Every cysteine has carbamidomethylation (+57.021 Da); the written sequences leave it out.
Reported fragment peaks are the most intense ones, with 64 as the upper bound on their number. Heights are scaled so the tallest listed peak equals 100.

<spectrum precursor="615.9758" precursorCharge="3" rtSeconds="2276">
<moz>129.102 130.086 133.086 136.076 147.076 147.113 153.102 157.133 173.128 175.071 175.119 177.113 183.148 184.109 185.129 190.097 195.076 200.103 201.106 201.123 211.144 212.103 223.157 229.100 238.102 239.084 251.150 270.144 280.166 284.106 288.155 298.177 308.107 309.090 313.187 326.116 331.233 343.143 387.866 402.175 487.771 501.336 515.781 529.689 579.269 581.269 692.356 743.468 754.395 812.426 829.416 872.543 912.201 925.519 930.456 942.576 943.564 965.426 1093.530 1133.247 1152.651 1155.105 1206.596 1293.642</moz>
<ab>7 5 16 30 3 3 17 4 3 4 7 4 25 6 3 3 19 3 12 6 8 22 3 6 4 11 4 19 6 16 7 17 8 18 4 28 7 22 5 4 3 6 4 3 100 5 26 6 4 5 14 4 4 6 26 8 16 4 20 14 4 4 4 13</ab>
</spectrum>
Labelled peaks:
| m/z | ion |
|---|---|
| 136.08 | immonium Y |
| 173.13 | internal-LS-CO |
| 175.12 | y1 |
| 183.15 | internal-PL-CO |
| 184.11 | a2 |
| 195.08 | b2-NH3 |
| 201.11 | internal-PM-CO |
| 201.12 | internal-LS |
| 211.14 | internal-PL |
| 212.10 | b2 |
| 223.16 | internal-HL-CO |
| 229.10 | internal-PM |
| 251.15 | internal-HL |
| 280.17 | internal-PLS-H2O |
| 298.18 | internal-PLS |
| 308.11 | internal-FC |
| 326.12 | b3-NH3 |
| 343.14 | b3 |
| 402.18 | internal-YTH |
| 579.27 | y4 |
| 692.36 | y5 |
| 829.42 | y6 |
| 930.46 | y7 |
| 1093.53 | y8 |
| 1206.60 | y9 |
| 1293.64 | y10 |
Interpretation: NPMPLSLYTHLPFCR (confidence 99%)
Modified residues: only the fixed ones | Elemental formula: C84H128N22O21S2 | Share of listed intensity explained: 62% | Bond coverage: 10 of 14 | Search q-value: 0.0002 | Source protein: Oxygen-independent coproporphyrinogen III oxidase (hemN, O25376) | Location: 49-63 | Residues the ladder does not order: N1-P2, P4-L5, P12-C14

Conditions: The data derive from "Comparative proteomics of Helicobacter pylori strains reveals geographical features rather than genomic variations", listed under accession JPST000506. Experimental condition: organism: Helicobacter pylori. For digestion, trypsin was used.